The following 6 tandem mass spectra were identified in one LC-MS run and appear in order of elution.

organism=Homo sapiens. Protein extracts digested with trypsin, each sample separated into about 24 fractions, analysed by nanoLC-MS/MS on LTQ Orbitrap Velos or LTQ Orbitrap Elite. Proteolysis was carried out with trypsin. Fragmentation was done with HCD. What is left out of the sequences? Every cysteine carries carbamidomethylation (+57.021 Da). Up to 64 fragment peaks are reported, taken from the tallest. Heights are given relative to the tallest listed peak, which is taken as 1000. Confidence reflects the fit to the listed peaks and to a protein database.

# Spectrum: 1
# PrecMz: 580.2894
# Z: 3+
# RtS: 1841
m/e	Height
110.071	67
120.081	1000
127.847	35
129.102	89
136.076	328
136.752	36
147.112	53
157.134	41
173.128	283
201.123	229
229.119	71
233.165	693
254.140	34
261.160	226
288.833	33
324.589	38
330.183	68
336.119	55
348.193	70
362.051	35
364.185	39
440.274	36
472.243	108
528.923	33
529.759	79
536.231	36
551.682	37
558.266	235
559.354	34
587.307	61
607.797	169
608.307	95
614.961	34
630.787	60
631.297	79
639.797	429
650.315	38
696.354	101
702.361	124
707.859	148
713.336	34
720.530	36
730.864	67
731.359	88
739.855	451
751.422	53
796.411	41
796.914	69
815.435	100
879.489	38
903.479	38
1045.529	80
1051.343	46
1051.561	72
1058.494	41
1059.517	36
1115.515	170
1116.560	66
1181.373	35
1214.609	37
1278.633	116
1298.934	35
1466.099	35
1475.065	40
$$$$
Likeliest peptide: FLSLYGDQIDM(ox)HRK
Chance of being right: 0.99
Mass error: -2.6 ppm | From protein: Isochorismatase domain-containing protein 1 (ISOC1, Q96CN7) | Stretches of unproven order: I9-D10, H12-R13
Fragment annotation: 110.071 = immonium H; 120.081 = immonium F; 129.102 = y1-H2O; 136.076 = immonium Y; 147.112 = y1; 173.128 = internal LS-CO; 201.123 = internal LS; 229.119 = internal ID; 233.165 = a2; 261.160 = b2; 330.183 = b3-H2O; 336.119 = internal YGD; 348.193 = b3; 364.185 = internal SLY; 440.274 = y3; 472.243 = y7++; 529.759 = y8++; 558.266 = y9++; 587.307 = y4; 607.797 = y10-CH4SO++; 630.787 = y10-H2O++; 631.297 = y10-NH3++; 639.797 = y10++; 696.354 = y11++; 707.859 = y12-CH4SO++; 730.864 = y12-H2O++; 731.359 = y12-H2O++ iso1; 739.855 = y12++; 751.422 = y6-CH4SO; 796.411 = y13++; 796.914 = y13++ iso1; 815.435 = y6; 1058.494 = y8; 1115.515 = y9

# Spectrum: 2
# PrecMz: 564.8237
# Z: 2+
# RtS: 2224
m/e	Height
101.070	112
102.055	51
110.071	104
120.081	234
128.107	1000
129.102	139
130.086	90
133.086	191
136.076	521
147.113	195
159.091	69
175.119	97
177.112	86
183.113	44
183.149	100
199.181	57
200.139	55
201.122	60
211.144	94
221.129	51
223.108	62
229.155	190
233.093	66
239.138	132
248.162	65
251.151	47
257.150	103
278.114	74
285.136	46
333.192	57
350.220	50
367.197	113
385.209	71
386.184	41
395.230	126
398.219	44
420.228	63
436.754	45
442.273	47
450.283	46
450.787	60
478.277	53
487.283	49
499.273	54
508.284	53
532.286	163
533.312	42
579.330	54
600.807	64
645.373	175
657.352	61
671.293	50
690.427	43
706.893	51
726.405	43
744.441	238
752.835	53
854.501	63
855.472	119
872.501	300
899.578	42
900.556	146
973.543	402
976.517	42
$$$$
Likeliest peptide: (ac)-ITQVLHFTK
Chance of being right: 0.99
Mass error: -0.9 ppm | Stretches of unproven order: none
Fragment annotation: 101.070 = immonium Q; 110.071 = immonium H; 120.081 = immonium F; 128.107 = a1; 129.102 = y1-H2O; 130.086 = y1-NH3; 147.113 = y1; 229.155 = a2; 239.138 = b2-H2O; 248.162 = y2; 251.151 = internal LH; 257.150 = b2; 285.136 = internal HF; 350.220 = internal VLH; 367.197 = b3-H2O; 385.209 = b3; 386.184 = internal HFT; 395.230 = y3; 398.219 = internal LHF; 436.754 = y7++; 478.277 = y8-H2O++; 487.283 = y8++; 532.286 = y4; 645.373 = y5; 744.441 = y6; 855.472 = y7-NH3; 872.501 = y7; 973.543 = y8

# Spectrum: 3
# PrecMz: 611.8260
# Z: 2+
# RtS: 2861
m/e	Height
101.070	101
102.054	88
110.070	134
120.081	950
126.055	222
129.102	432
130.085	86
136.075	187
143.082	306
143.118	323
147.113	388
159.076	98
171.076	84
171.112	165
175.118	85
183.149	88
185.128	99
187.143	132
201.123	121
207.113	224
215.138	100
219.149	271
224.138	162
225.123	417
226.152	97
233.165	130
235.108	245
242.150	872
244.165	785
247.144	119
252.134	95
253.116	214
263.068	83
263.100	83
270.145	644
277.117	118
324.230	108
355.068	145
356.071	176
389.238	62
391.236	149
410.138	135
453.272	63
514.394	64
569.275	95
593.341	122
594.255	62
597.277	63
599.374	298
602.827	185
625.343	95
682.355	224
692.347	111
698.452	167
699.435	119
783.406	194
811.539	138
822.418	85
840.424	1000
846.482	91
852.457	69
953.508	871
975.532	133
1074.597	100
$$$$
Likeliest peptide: (ac)-QVIGTGSFFPK
Chance of being right: 0.99
Mass error: -1.6 ppm | From protein: Four and a half LIM domains protein 1 (FHL1, Q13642) | Stretches of unproven order: G6-F8
Fragment annotation: 101.070 = immonium Q; 120.081 = immonium F; 129.102 = y1-H2O; 130.085 = y1-NH3; 143.082 = a1; 143.118 = internal IG-CO; 147.113 = y1; 159.076 = internal GT; 171.076 = b1; 171.112 = internal IG; 207.113 = internal SF-CO; 235.108 = internal SF; 242.150 = a2; 244.165 = y2; 252.134 = b2-H2O; 253.116 = b2-NH3; 270.145 = b2; 391.236 = y3; 602.827 = p-H2O++; 682.355 = y6; 783.406 = y7; 822.418 = y8-H2O; 840.424 = y8; 953.508 = y9

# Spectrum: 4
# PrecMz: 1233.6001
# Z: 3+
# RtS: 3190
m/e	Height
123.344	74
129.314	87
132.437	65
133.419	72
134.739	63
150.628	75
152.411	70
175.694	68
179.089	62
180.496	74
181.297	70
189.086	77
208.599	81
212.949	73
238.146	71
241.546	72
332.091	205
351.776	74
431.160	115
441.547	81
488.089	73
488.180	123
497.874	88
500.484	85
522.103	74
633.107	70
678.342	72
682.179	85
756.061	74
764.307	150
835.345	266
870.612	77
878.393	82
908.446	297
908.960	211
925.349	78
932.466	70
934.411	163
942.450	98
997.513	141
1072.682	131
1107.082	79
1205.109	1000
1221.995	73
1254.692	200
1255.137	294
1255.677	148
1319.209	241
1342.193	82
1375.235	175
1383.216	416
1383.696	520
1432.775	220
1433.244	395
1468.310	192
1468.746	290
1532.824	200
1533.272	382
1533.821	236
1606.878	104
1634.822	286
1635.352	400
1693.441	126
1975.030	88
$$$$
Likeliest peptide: (ac)-ECVGFEAVQEVPVGLVQPASATLYDYYNPERR
Chance of being right: 0.90
Mass error: +1.7 ppm | Stretches of unproven order: E1-C2, F5-E6, Q9-V11, P12-V13, G14-Q17, P18-R32
Fragment annotation: 332.091 = b2; 431.160 = b3; 488.180 = b4; 764.307 = b6; 835.345 = b7; 908.446 = y15++; 934.411 = b8; 1107.082 = y19++; 1205.109 = y21++; 1383.216 = y24++; 1634.822 = y29++

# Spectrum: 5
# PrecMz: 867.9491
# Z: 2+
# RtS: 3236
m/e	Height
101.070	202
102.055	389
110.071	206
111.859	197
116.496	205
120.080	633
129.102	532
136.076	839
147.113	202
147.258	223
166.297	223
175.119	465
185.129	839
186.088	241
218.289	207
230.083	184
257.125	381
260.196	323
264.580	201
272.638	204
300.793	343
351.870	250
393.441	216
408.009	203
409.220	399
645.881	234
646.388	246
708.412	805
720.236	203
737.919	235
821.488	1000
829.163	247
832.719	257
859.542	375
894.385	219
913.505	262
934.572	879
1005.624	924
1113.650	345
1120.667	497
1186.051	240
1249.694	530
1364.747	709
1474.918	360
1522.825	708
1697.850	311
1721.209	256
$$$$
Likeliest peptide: (ac)-GLGTDEDAIISVLAYR
Chance of being right: 0.90
Mass error: +0.0 ppm | From protein: Annexin A4 (ANXA4, P09525) | Stretches of unproven order: G1-D5, E6-D7, S11-L13, A14-Y15
Fragment annotation: 102.055 = immonium E; 136.076 = immonium Y; 175.119 = y1; 185.129 = a2; 409.220 = y3; 708.412 = y6; 821.488 = y7; 934.572 = y8; 1005.624 = y9; 1249.694 = y11

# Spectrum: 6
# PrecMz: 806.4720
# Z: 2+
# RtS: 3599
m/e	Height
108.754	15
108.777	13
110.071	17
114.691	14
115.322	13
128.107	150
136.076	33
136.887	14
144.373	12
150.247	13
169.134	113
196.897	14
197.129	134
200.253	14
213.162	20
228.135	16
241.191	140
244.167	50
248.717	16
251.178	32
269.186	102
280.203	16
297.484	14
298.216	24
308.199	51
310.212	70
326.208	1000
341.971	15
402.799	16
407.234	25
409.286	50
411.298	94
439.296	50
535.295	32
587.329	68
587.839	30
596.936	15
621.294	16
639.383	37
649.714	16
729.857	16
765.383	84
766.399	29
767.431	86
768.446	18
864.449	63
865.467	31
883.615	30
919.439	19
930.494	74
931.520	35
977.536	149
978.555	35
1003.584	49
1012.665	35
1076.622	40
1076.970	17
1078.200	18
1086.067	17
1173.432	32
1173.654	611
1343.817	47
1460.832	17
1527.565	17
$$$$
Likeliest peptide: (ac)-ILGIPVIVTEQYPK
Chance of being right: 0.99
Mass error: +0.7 ppm | From protein: Isochorismatase domain-containing protein 1 (ISOC1, Q96CN7) | Stretches of unproven order: I1-L2, T9-E10, P13-K14
Fragment annotation: 128.107 = a1; 136.076 = immonium Y; 169.134 = internal PV-CO; 197.129 = internal PV; 213.162 = internal VI; 241.191 = a2; 244.167 = y2; 251.178 = b2-H2O; 269.186 = b2; 298.216 = a3; 308.199 = b3-H2O; 310.212 = internal IPV; 326.208 = b3; 407.234 = y3; 409.286 = internal PVIV; 411.298 = a4; 439.296 = b4; 535.295 = y4; 587.329 = y10++; 765.383 = y6; 864.449 = y7; 977.536 = y8; 1076.622 = y9; 1173.654 = y10